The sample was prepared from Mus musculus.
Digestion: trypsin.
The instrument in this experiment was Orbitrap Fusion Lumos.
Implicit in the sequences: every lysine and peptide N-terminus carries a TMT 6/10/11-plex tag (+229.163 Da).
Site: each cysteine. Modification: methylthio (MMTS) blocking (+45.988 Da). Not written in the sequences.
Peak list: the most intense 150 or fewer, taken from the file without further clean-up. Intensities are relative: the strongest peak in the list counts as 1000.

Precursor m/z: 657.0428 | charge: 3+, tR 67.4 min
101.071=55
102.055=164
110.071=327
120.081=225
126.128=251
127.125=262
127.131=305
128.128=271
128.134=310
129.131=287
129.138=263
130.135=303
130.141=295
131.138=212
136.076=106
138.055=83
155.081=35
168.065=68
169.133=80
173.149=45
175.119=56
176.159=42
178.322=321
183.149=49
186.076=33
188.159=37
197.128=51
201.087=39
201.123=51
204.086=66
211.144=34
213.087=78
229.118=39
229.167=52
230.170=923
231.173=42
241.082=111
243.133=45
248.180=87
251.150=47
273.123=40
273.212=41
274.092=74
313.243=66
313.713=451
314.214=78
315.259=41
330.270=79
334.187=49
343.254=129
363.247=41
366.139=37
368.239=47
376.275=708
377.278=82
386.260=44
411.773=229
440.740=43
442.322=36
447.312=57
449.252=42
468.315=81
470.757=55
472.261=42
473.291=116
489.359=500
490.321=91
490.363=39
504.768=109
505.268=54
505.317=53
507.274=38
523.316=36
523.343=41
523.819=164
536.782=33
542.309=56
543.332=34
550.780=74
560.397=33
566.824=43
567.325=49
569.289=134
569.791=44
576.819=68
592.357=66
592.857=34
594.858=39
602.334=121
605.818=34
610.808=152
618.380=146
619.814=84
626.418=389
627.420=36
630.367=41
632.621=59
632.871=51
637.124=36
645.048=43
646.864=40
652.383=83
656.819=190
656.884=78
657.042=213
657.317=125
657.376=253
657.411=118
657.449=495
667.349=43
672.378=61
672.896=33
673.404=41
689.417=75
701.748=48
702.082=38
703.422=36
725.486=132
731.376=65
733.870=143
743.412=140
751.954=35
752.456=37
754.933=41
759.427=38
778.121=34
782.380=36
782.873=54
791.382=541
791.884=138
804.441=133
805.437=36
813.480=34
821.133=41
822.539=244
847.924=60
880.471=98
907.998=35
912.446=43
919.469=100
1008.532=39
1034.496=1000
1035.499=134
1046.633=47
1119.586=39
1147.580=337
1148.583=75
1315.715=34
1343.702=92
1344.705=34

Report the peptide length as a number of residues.
13 residues.

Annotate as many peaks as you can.
376.275 y1 +K, 489.359 y2 +L, 626.418 y3 +H, 313.713 y3++, 725.486 y4 +V, 363.247 y4++, 822.539 y5 +P, 411.773 y5++, 468.315 y6++ +L, 343.254 b1 +L, 490.321 b2 +F, 618.380 b3 +Q, 689.417 b4 +A, 804.441 b5 +D, 919.469 b6 +N[Deamidated], 1034.496 b7 +D, 1147.580 b8 +L, 1343.702 b10 +PV, 315.259 a1, 1119.586 a8, 1315.715 a10, 657.042 precursor+++, 169.133 internal-PV-CO, 183.149 internal-LP-CO, 197.128 internal-PV, 201.123 internal-DL-CO, 211.144 internal-LP, 229.118 internal-DL, 251.150 internal-HL, 334.187 internal-PVH, 101.071 imm. Q, 110.071 imm. H, 120.081 imm. F, 230.170 tag ion, 126.128 reporter ion, 127.125 reporter ion, 127.131 reporter ion, 128.128 reporter ion, 128.134 reporter ion, 129.131 reporter ion, 129.138 reporter ion, 130.135 reporter ion, 130.141 reporter ion, 131.138 reporter ion, 231.173 tag ion M+1, 314.214 y3++ M+1, 377.278 y1 M+1, 490.363 y2 M+1, 627.420 y3 M+1, 657.376 precursor+++ M+1, 1035.499 b7 M+1, 1148.583 b8 M+1, 1344.705 b10 M+1

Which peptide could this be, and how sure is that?
LFQADN[Deamidated]DLPVHLK
Conf.: confident, 99%

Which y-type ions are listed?
y1, y2, y3, y4, y5 and y6.

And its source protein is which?
Cytochrome c oxidase subunit 7A1, mitochondrial (Cox7a1, P56392), residues 32 to 44.